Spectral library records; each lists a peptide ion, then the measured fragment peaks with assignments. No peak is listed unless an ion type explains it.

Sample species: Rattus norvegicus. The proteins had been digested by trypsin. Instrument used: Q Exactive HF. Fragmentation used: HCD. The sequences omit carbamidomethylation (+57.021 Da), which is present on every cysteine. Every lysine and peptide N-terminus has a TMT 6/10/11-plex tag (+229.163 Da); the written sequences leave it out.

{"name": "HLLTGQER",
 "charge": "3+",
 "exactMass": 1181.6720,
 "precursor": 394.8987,
 "msms": [[101.071, 6, "immonium Q"], [102.055, 13, "immonium E"], [110.072, 66, "immonium H"], [112.088, 26, "immonium R-17"], [158.093, 19, "y(1)-17"], [175.119, 100, "y(1)"], [230.171, 60, "cleaved tag"], [287.136, 10, "y(2)-17"], [304.162, 25, "y(2)"], [339.233, 7, "a(1)"], [367.230, 75, "b(1)"], [452.316, 6, "a(2)"], [480.314, 46, "b(2)"], [489.239, 25, "y(4)"], [590.290, 51, "y(5)"], [703.369, 7, "y(6)"]]}
Confidence in the match: 0.99

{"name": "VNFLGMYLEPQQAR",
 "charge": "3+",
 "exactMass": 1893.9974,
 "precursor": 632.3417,
 "msms": [[101.072, 6, "immonium Q"], [102.056, 5, "immonium E"], [104.054, 36, "immonium M"], [120.082, 19, "immonium F"], [136.076, 88, "immonium Y"], [175.119, 15, "y(1)"], [215.140, 5, "internal LE-28"], [226.119, 5, "internal PQ"], [230.171, 15, "cleaved tag"], [243.134, 5, "internal LE"], [246.157, 6, "y(2)"], [249.161, 9, "internal YL-28"], [277.155, 5, "internal YL"], [300.170, 10, "y(5)^2"], [354.176, 7, "internal PQQ"], [374.217, 6, "y(3)"], [443.284, 13, "b(2)"], [502.275, 6, "y(4)"], [562.359, 7, "a(3)"], [582.299, 7, "y(5)-17"], [590.352, 27, "b(3)"], [599.327, 100, "y(5)"], [703.437, 18, "b(4)"], [710.363, 6, "y(6)-18"], [728.370, 31, "y(6)"], [760.457, 77, "b(5)"], [841.454, 32, "y(7)"], [863.503, 9, "a(6)"], [891.498, 51, "b(6)"], [1004.524, 12, "y(8)"], [1026.571, 5, "a(7)"], [1054.563, 20, "b(7)"], [1192.579, 6, "y(10)"]]}
Confidence in the match: 0.99